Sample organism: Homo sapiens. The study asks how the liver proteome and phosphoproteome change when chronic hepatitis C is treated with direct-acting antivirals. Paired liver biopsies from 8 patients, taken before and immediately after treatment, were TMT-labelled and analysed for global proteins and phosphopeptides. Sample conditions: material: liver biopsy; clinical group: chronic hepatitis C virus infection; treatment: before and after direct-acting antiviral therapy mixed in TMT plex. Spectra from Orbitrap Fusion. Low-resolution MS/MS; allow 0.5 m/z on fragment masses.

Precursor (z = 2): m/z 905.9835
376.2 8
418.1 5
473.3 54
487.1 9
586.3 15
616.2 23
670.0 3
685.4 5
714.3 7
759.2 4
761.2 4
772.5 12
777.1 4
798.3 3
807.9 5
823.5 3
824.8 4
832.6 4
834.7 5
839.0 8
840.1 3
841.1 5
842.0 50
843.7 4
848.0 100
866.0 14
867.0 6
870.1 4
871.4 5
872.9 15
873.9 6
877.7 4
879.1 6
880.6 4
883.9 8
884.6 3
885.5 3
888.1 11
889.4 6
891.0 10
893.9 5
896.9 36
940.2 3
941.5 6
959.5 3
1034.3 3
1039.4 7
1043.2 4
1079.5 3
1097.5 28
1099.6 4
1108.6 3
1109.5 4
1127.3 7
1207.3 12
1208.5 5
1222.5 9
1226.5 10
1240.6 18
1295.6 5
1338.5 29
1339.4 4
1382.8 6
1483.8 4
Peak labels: 376.2 [y1 +K[TMT6plex]], 473.3 [y2 +P], 586.3 [y3 +L], 685.4 [y4 +V], 772.5 [y5 +S], 871.4 [y6 +V], 1097.5 [y8 +PE], 1226.5 [y9 +E], 418.1 [b2 +[TMT6plex]-TS], 714.3 [b4 +S[Phospho]E], 940.2 [b6 +PE], 1039.4 [b7 +V], 1338.5 [b10 +SVL], 1079.5 [y8-H2O], 1295.6 [y10-H3PO4], 1382.8 [y11-H3PO4], 487.1 [b3-H3PO4], 616.2 [b4-H3PO4], 941.5 [b7-H3PO4], 1127.3 [b9-H3PO4], 1207.3 [b9-H2O], 1240.6 [b10-H3PO4], 896.9 [precursor-H2O(2+)], 1339.4 [b10 iso1]
Hits:
- [TMT6plex]-TSS[Phospho]EPEVSVLPK[TMT6plex] (85%)
- [TMT6plex]-TS[Phospho]SEPEVSVLPK[TMT6plex] (10%)
Mods: a TMT 6/10/11-plex tag on the N-terminus, phosphorylation on S3 and a TMT 6/10/11-plex tag on K12 | Molecular formula: C71[13C]8H134N15[15N]2O28P | Calculated mass: 1809.9531 Da | Matched intensity: 47% | Protein's organism: Homo sapiens | Observed mass: 1809.952 Da